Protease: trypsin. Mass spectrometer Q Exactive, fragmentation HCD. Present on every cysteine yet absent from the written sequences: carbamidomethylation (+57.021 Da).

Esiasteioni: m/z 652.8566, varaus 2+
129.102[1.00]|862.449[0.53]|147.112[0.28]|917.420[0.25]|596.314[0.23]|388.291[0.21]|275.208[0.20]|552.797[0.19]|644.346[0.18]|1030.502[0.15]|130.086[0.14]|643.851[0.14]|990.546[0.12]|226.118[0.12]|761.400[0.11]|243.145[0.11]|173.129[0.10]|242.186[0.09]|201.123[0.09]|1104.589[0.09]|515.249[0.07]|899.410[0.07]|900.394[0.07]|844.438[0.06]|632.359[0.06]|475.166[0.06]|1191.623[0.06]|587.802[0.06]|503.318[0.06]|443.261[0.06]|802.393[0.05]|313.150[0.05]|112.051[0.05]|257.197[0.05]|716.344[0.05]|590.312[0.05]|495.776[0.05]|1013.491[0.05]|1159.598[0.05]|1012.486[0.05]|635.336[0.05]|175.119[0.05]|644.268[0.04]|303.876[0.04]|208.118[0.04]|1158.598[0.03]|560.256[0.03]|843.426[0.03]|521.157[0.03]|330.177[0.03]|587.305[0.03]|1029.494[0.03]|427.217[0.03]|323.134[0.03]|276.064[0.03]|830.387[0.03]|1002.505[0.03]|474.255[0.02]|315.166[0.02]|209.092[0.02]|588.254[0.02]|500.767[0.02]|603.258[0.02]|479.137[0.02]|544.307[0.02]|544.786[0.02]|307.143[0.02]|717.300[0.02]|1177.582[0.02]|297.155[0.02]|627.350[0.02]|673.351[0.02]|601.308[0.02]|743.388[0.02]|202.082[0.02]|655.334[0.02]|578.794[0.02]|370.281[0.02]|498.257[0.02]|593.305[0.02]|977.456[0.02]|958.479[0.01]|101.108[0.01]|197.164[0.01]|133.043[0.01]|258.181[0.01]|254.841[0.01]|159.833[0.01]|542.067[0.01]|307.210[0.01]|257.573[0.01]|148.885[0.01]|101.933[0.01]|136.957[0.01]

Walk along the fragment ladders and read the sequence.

Precursor record: m/z 652.8566 | charge 2+ | neutral mass 1303.699 Da.

For the y series, read from the C-terminus and start from water plus a proton (19.018):
y1 147.112: +128.094 = K
y2 275.208: +128.096 = K
y3 388.291: +113.083 = L/I
y4 503.318: +115.027 = D
y5 632.359: +129.041 = E
y6 761.400: +129.041 = E
y7 862.449: +101.049 = T
y8 990.546: +128.097 = K
y9 1104.589: +114.043 = N
y10 1191.623: +87.034 = S
The whole peptide (MH+) lies 113.08 above the last y ion, matching L/I

b-ion series, N-terminus onward, starting at 1.007 (a proton):
b2 201.123: +200.116 = a gap that fits L/I + S, or T + V (order open)
b3 315.166: +114.043 = N
b4 443.261: +128.095 = K
b5 544.307: +101.046 = T
b6 673.351: +129.044 = E
b7 802.393: +129.042 = E
b8 917.420: +115.027 = D
b9 1030.502: +113.082 = L/I
b10 1158.598: +128.096 = K
The gap from the last b ion to the whole peptide (MH+, less water) is 128.10, which corresponds to K

Match: LSNKTEEDIKK, calculated mass 1303.698 Da. Caveat: nothing in these steps tells L from I.

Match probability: 99%
Assignments: 147.112 (y1 +K); 275.208 (y2 +K); 388.291 (y3 +I); 503.318 (y4 +D); 632.359 (y5 +E); 761.400 (y6 +E); 862.449 (y7 +T); 990.546 (y8 +K); 495.776 (y8 2+); 1104.589 (y9 +N); 552.797 (y9 2+); 1191.623 (y10 +S); 596.314 (y10 2+); 201.123 (b2 +LS); 315.166 (b3 +N); 443.261 (b4 +K); 544.307 (b5 +T); 673.351 (b6 +E); 802.393 (b7 +E); 917.420 (b8 +D); 1030.502 (b9 +I); 1158.598 (b10 +K); 129.102 (y1-H2O); 130.086 (y1-NH3); 257.197 (y2-H2O); 258.181 (y2-NH3); 370.281 (y3-H2O); 743.388 (y6-H2O); 844.438 (y7-H2O); 587.305 (y10-H2O 2+); 587.802 (y10-NH3 2+); 297.155 (b3-H2O); 655.334 (b6-H2O); 899.410 (b8-H2O); 900.394 (b8-NH3); 1012.486 (b9-H2O); 173.129 (a2); 1002.505 (a9); 643.851 (precursor-H2O 2+); 644.346 (precursor-NH3 2+); 202.082 (int(SN)); 242.186 (int(IK)); 243.145 (int(NK)); 330.177 (int(SNK)); 475.166 (int(TEED)); 101.108 (immonium K); 1013.491 (b9-H2O iso1)